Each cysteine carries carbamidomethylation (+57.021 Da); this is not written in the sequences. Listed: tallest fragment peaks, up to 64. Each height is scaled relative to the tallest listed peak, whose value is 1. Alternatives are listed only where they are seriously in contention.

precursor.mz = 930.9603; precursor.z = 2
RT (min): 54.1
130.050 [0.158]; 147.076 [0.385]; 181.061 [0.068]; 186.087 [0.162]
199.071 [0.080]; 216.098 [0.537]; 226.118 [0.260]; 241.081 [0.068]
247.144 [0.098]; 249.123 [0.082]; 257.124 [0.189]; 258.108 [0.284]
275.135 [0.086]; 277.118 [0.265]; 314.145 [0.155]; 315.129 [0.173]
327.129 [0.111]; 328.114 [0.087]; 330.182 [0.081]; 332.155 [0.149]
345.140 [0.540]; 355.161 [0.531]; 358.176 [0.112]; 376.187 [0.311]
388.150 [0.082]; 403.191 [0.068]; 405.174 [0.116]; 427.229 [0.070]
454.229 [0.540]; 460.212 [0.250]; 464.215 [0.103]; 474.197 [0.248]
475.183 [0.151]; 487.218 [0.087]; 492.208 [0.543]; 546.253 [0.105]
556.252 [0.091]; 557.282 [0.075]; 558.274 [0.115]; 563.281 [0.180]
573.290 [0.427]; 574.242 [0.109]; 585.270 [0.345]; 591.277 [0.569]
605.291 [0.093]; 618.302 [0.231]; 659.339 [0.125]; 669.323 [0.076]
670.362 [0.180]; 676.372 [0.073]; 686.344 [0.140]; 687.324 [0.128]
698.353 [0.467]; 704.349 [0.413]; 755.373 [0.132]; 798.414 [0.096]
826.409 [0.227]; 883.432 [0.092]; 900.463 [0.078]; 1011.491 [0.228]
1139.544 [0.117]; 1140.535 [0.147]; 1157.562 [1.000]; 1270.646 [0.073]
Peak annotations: 147.076 = y1 +Q, 275.135 = y2 +Q, 332.155 = y3 +G, 403.191 = y4 +A, 460.212 = y5 +G, 573.290 = y6 +L, 1270.646 = y12, 216.098 = b2 +SQ, 345.140 = b3 +E, 492.208 = b4 +F, 591.277 = b5 +V, 130.050 = y1-NH3, 257.124 = y2-H2O, 258.108 = y2-NH3, 314.145 = y3-H2O, 315.129 = y3-NH3, 1139.544 = y11-H2O, 199.071 = b2-NH3, 327.129 = b3-H2O, 328.114 = b3-NH3, 474.197 = b4-H2O, 475.183 = b4-NH3, 574.242 = b5-NH3, 686.344 = b6-H2O, 687.324 = b6-NH3, 464.215 = a4, 563.281 = a5, 186.087 = internal GQ, 226.118 = internal PQ, 247.144 = internal FV, 249.123 = internal EF-CO, 277.118 = internal EF, 355.161 = internal PQE, 358.176 = internal EFV-H2O, 376.187 = internal EFV, 405.174 = internal QEF, 454.229 = internal PQEV, 585.270 = internal PQEVM, 698.353 = internal PQEVML
Top hit: SQEFVIPQEVMLGAGQQ (0.98)
Cleavages seen: 10 of 16 | Taxon: Homo sapiens | Precursor neutral mass: 1859.906 Da | Stretches of unproven order: S1-Q2, I6-M11

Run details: The specimen is from Homo sapiens. MS2 fragmentation method: HCD.